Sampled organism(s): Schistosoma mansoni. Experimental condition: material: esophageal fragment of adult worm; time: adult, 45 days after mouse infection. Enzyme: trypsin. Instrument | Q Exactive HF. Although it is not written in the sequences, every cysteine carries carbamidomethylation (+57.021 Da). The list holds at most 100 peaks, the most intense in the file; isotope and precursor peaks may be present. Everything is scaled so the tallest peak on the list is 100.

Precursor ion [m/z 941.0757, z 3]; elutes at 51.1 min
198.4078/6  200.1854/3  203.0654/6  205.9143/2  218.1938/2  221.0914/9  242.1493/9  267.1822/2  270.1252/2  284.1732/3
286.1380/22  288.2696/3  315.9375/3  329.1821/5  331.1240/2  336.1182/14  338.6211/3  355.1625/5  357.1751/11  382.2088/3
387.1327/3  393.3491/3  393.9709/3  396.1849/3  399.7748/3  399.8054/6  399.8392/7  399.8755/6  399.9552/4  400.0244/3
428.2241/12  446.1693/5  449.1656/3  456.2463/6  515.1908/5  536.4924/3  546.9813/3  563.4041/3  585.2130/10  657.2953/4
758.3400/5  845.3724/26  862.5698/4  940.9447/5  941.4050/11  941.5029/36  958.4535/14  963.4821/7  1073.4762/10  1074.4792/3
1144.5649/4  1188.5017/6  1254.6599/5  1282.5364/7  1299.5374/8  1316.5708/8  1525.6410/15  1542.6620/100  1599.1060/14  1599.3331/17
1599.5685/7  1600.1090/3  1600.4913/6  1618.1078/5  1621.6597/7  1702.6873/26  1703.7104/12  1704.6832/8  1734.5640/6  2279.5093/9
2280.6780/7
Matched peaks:
| m/z | ion |
|---|---|
| 284.1732 | y2 |
| 428.2241 | y4 |
| 657.2953 | y6 |
| 758.3400 | y7 |
| 845.3724 | y8 |
| 958.4535 | y9 |
| 1073.4762 | y10 |
| 1188.5017 | y11 |
| 1316.5708 | y12 |
| 1542.6620 | y14 |
| 1702.6873 | y15 |
| 221.0914 | b2 |
| 336.1182 | b3 |
| 1299.5374 | y12-NH3 |
| 1525.6410 | y14-NH3 |
| 203.0654 | internal-DS |
| 242.1493 | internal-AGL |
| 286.1380 | internal-AVD |
| 329.1821 | internal-SAGL |
| 331.1240 | internal-TND |
| 355.1625 | internal-PEQ |
| 357.1751 | internal-AVDA |
| 387.1327 | internal-CPE |
| 446.1693 | internal-DAVC |
| 515.1908 | internal-CPEQ |
| 585.2130 | internal-PEQDD |
| 1074.4792 | y10 13C |
Putative peptide: GYDSAGLAVDAVCPEQDDLSTNDGSHK, 99%
Chemical formula: C115H177N33O48S | Calculated monoisotopic mass: 2820.2144 Da | Explained intensity: 57% | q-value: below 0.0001 | Organism: Schistosoma mansoni | Precursor neutral mass: 2820.205 Da